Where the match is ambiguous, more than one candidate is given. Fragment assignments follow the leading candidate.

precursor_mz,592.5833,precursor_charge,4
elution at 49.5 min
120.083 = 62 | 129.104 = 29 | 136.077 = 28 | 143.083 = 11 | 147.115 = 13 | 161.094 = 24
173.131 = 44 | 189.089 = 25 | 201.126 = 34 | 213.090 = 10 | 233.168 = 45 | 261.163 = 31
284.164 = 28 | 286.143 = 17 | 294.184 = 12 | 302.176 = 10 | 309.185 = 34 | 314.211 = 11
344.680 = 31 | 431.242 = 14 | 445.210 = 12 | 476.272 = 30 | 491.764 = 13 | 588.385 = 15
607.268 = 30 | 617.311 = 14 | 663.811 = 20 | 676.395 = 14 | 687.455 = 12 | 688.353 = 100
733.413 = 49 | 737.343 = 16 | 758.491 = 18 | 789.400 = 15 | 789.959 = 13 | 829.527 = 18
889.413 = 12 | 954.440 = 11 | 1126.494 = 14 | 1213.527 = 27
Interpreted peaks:
476.272,y4
688.353,y6 +PD
344.680,y6 2+
789.400,y7 +T
201.126,b2 +TV
314.211,b3 +L
676.395,b12 2+
733.413,b13 2+ +N
789.959,b14 2+ +L
173.131,a2
Ranking:
- TVLLKRPGEEVENLTPDIMGR | high, 90%
PTMs: none
Chemical formula: C102H175N29O33S
Theoretical neutral mass: 2366.2628 Da
Organism: Carnobacterium maltaromaticum
Order not fixed by the main ion series: T1-V2, L4-E12, P16-D17, I18-R21
Probably co-isolated: TSLFLSGDSSYADHFK, 3+, precursor 592.29. Ions: y1 147.115, b2 189.089, y2 294.184, b3 302.176, y5 617.311, y8 954.440, y10 1126.494, y11 1213.527

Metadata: Experimental condition: material: bacterial cells; medium: meat simulation medium; time: exponential growth phase. The proteins had been digested by trypsin. How were the spectra acquired? On Q Exactive HF-X, using HCD.